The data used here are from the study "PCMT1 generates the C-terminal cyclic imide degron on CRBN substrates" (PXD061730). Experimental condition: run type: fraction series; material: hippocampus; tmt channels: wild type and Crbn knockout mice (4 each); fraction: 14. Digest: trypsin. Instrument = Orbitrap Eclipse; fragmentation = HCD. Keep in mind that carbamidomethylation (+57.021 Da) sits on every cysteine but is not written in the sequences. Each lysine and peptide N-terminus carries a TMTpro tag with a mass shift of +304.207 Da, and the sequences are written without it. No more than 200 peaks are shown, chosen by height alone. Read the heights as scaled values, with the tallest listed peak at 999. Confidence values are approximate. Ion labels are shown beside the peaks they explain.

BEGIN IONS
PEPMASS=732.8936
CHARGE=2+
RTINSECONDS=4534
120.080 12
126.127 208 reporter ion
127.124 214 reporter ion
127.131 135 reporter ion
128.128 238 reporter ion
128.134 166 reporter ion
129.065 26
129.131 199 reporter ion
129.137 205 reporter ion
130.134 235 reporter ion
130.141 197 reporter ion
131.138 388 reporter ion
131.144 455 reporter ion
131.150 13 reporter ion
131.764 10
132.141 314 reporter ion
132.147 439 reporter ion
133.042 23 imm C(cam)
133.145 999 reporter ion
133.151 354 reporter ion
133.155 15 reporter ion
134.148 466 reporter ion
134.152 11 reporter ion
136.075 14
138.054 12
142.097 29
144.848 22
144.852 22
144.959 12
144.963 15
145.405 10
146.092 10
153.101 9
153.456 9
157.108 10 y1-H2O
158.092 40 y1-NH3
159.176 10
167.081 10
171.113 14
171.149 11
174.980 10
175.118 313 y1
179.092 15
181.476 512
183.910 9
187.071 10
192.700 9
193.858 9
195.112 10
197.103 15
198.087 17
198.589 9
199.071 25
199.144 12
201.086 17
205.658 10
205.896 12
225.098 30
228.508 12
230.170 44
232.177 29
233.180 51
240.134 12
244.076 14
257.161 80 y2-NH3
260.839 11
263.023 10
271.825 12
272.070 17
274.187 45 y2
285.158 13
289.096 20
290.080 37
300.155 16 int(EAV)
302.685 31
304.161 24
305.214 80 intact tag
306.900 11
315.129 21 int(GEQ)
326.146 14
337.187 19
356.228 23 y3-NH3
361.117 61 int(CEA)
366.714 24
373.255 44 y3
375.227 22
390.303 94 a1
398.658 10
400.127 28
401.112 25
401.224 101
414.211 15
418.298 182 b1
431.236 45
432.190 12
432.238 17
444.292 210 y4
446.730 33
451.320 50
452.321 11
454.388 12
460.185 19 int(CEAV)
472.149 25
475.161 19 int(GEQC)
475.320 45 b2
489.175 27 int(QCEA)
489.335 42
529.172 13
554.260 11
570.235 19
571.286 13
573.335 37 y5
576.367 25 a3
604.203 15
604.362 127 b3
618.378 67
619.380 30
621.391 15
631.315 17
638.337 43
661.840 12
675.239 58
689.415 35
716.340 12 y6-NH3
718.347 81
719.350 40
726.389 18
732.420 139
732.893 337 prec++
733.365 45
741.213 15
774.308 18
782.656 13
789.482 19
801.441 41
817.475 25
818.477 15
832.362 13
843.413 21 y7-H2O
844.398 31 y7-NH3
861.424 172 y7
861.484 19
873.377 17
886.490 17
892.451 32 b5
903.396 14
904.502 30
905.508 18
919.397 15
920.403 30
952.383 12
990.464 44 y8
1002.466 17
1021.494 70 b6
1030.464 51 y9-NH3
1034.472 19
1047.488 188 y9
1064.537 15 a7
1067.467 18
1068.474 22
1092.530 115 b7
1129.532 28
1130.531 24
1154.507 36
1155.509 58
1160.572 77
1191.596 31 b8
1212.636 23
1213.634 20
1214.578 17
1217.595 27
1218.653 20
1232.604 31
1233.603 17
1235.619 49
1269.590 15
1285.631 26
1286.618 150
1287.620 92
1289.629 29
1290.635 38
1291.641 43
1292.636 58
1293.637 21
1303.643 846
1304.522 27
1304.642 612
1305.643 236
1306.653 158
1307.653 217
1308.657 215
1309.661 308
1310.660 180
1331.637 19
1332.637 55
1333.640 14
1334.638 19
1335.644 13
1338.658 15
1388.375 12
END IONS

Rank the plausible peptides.
LGEQCEAVVR (0.99)

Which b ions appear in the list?
b1, b2, b3, b5, b6, b7 and b8.

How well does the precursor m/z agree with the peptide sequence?
Against the calculated m/z of 732.8936, the error is 0.0 ppm.

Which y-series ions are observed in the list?
y1, y2, y3, y4, y5, y7, y8 and y9.

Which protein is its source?
Integrator complex subunit 7 (INTS7, Q9NVH2, Homo sapiens), residues 38 to 47; number of other genes with the same peptide: 1.